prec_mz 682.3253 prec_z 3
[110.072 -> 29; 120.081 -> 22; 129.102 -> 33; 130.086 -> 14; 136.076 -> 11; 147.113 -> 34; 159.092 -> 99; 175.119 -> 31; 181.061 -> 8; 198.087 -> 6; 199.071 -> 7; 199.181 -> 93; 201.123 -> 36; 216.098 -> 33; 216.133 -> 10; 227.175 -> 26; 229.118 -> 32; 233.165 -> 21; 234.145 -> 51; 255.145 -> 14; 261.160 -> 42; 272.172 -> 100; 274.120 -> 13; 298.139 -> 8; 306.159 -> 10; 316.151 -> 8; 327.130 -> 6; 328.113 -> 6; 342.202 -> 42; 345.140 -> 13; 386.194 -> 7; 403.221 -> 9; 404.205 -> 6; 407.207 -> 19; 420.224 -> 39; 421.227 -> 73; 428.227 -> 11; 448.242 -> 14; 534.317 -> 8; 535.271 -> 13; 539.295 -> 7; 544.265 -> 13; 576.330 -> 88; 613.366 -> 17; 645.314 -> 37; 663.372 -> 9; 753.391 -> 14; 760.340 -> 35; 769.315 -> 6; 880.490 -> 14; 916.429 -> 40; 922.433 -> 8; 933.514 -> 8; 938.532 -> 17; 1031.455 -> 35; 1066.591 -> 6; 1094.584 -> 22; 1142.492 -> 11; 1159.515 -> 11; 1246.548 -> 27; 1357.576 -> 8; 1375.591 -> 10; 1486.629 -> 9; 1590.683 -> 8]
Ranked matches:
- IIDLSQESQDGVDTHTMR (99%)
Modified residues: none; Formula: C83H137N25O33S; Calculated monoisotopic mass: 2043.9531 Da; Precursor error: +0.5 ppm; Intensity explained: 35%; Backbone bonds with an ion: 14 of 17; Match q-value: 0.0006; Stretches of unproven order: S5-Q6, G11-V12
Peak identities: 199.18 a2; 342.20 b3; 916.43 y8; 645.31 y5; 760.34 y6; 1031.46 y9; 175.12 y1; 110.07 H immonium; 1246.55 y11; 227.18 b2; 407.21 y3; 345.14 SQE internal; 544.27 y4; 1142.49 y10-NH3; 1159.52 y10; 1375.59 y12; 306.16 y2; 1486.63 y13-NH3; 1357.58 y12-H2O; 298.14 DLS-H2O internal; 1590.68 y14; 316.15 DLS internal; 327.13 SQE-H2O internal

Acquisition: The study covers Spodoptera frugiperda and Trichoplusia ni. The sample: strain: Sf21; material: cells; extract: tryptic peptides, high pH reversed-phase prefractionated; method: MaxQuant Andromeda peak list, HCD FTMS. The digestion used trypsin. Charge deconvolution was applied to those fragments whose charge was readable.